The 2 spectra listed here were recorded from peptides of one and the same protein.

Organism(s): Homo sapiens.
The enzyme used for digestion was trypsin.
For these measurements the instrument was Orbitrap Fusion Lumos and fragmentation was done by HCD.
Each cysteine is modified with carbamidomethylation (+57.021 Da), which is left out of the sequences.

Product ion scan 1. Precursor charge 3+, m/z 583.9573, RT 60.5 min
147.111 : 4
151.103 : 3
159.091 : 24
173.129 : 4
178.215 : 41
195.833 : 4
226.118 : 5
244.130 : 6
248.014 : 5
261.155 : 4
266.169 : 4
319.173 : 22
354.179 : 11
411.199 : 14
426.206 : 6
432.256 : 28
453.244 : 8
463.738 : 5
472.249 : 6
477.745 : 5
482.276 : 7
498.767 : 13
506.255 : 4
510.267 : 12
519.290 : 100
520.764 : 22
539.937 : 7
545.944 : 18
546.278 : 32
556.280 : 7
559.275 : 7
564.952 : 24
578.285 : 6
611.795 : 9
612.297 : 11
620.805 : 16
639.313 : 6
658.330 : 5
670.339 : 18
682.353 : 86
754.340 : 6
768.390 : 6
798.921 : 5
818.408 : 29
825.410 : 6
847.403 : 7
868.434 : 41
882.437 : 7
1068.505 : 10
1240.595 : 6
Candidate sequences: {"(pyro)-QGK(gg)VEDKWYSLSGR": "99%"}
Ion assignments: 159.09: Imm-W, 244.13: DK internal, 319.17: y3, 411.20: b3, 426.21: y7-17^2, 432.26: y4, 482.28: a4, 498.77: y8^2, 510.27: b4, 519.29: y5, 556.28: y9^2, 578.29: p-17^3, 611.80: y10-18^2, 612.30: y10-17^2, 620.81: y10^2, 639.31: b5, 670.34: y11^2, 682.35: y6, 754.34: b6, 868.43: y7, 882.44: b7, 1068.51: b8, 1240.60: y10

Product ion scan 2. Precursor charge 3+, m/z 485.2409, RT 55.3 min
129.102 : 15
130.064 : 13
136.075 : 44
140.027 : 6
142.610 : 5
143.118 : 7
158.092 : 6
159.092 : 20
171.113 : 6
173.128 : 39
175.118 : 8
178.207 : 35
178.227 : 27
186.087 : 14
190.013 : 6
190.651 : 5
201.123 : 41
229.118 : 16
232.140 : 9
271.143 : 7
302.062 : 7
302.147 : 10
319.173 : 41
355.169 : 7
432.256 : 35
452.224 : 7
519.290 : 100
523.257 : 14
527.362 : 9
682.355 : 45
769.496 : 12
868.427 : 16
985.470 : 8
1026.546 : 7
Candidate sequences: {"VEDK(gg)WYSLSGR": "99%"}
Ion assignments: 136.08: Imm-Y, 158.09: y1-17, 159.09: Imm-W, 175.12: y1, 201.12: a2, 229.12: b2, 232.14: y2, 302.15: y3-17, 319.17: y3, 432.26: y4, 519.29: y5, 682.36: y6, 868.43: y7

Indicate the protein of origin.
Toll-interacting protein (TOLLIP, Q9H0E2).

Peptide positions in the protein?
QGKVEDKWYSLSGR (144-157), VEDKWYSLSGR (147-157).

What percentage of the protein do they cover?
Covered: 14 of 274 residues = 5%.